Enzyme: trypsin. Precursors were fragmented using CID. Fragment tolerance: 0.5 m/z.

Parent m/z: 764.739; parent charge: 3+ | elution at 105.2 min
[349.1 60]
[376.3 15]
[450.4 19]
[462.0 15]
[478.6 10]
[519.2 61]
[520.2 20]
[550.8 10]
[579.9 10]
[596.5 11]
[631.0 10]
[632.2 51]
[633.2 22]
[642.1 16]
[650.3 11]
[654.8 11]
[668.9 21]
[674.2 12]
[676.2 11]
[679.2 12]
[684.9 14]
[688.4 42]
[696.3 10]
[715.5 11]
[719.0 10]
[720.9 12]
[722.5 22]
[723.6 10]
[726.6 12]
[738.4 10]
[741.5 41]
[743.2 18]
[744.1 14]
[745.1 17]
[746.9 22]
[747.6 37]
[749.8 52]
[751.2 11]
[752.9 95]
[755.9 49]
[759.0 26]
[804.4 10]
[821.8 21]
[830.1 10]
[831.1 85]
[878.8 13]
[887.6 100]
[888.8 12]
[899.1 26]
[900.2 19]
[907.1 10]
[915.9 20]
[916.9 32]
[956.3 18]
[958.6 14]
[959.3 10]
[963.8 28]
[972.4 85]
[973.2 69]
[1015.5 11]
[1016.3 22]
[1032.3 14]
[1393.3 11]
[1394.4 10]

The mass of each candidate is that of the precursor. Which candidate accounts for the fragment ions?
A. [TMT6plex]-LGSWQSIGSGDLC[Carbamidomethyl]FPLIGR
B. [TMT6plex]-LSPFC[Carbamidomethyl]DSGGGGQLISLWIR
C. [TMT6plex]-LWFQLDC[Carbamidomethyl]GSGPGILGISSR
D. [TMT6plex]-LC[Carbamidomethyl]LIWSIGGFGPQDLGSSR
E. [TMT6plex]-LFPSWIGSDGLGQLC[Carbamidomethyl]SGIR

Option C, [TMT6plex]-LWFQLDC[Carbamidomethyl]GSGPGILGISSR. b and y ions matched: 1 for A, 3 for B, 16 for C, 4 for D and 3 for E.

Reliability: 0.99
Peaks accounted for: y3 349.1; y9++ 450.4; y4 462.0; y10++ 478.6; y5 519.2; y5 isotope 520.2; y12++ 550.8; y13++ 631.0; y6 632.2; y6 isotope 633.2; b9++ 668.9; b3 676.2; y14++ 688.4; y15++ or y7 745.1; b4 804.4; b13-H2O++ 821.8; b13++ 831.1; b14++ 887.6; b15++ 915.9; y10 956.3; b16++ 972.4; b17++ 1016.3; b6 1032.3